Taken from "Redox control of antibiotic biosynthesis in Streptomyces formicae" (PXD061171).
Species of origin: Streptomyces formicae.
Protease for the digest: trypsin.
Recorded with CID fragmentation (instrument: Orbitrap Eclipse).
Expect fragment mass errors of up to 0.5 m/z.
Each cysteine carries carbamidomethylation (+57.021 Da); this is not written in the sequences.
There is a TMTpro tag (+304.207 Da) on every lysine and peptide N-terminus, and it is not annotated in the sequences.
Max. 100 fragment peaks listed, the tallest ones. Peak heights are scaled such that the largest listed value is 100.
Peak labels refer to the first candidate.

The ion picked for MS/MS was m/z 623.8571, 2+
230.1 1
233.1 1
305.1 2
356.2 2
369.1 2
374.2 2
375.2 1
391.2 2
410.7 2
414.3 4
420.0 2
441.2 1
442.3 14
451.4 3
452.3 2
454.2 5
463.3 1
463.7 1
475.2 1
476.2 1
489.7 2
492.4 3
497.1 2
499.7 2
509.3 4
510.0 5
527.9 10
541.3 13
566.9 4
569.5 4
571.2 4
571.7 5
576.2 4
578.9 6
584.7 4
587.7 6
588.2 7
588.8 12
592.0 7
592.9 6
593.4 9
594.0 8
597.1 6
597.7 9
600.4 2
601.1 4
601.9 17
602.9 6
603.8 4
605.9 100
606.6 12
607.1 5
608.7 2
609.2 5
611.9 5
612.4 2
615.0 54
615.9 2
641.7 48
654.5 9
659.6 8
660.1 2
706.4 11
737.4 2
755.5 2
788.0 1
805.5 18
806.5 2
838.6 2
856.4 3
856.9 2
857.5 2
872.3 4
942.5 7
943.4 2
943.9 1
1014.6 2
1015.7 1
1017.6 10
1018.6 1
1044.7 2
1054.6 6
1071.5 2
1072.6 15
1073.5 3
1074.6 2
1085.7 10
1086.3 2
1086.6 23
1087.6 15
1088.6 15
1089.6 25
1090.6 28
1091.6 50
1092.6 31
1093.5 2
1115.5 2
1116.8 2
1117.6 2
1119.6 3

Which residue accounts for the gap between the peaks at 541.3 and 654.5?
It works out to 113.2, which fits leucine or isoleucine (L/I) (residue mass 113.1).

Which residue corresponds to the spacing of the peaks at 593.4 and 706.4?
Observed 113.0, residue mass 113.1, matched to leucine or isoleucine (L/I).

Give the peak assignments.
* 391.2 = y3 +SER
* 492.4 = y4 +T
* 593.4 = y5 +T
* 706.4 = y6 +L
* 805.5 = y7 +V
* 442.3 = b1 +H
* 541.3 = b2 +V
* 654.5 = b3 +L
* 755.5 = b4 +T
* 856.4 = b5 +T
* 1072.6 = b7 +SE
* 576.2 = y5-17
* 1054.6 = b7-18
* 414.3 = a1
* 615.0 = prec-18^2+
* 806.5 = y7 isotope
* 1073.5 = b7 isotope

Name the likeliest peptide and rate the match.
HVLTTSER
Confidence: almost certain, 99%
Could also be: none close

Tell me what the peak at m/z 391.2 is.
The identity of the m/z 391.2 peak is y3: the last 3 residues (SER), charge 1+.

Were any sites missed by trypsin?
None present.